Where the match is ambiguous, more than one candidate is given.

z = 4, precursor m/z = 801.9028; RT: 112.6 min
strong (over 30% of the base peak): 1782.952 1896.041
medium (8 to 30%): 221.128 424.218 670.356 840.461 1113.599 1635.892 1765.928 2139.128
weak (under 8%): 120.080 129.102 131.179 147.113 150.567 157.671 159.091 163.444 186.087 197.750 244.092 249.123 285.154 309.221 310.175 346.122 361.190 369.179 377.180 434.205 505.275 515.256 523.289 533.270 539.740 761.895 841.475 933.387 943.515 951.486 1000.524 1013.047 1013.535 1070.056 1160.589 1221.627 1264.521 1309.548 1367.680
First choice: TFQGVTEDSTNEIFLRPETAQGIFVNYK
How sure: 0.99
Modifications: none
Calculated mass: 3203.5775 Da
Backbone bonds with an ion: 17 of 27
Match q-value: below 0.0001
Source protein: Glycine--tRNA ligase (glyQS, P67034)
Taxon: Staphylococcus aureus
Neutral mass: 3203.582 Da
Order not fixed by the main ion series: T1-F2, T6-E7, D8-T10, R16-Q21, G22-I23
Assignments: 120.080 imm(F), 129.102 y1-H2O, 147.113 y1, 186.087 int. QG, 221.128 a2, 244.092 int. NE, 249.123 b2, 285.154 int. QGV, 310.175 y2, 346.122 int. TED, 377.180 b3, 424.218 y3, 434.205 b4, 505.275 y4-H2O, 515.256 b5-H2O, 523.289 y4, 533.270 b5, 670.356 y5, 761.895 y13 2+, 840.461 y7, 951.486 y8-NH3, 1013.047 y17 2+, 1070.056 y18 2+, 1221.627 y21 2+, 1309.548 b12, 1635.892 y14, 1765.928 y15-NH3, 1782.952 y15, 1896.041 y16, 2139.128 y18

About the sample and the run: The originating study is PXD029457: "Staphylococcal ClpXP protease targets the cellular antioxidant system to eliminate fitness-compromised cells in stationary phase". The sample derives from Staphylococcus aureus. Proteins were proteolysed with trypsin. Data acquired on Orbitrap Fusion Lumos.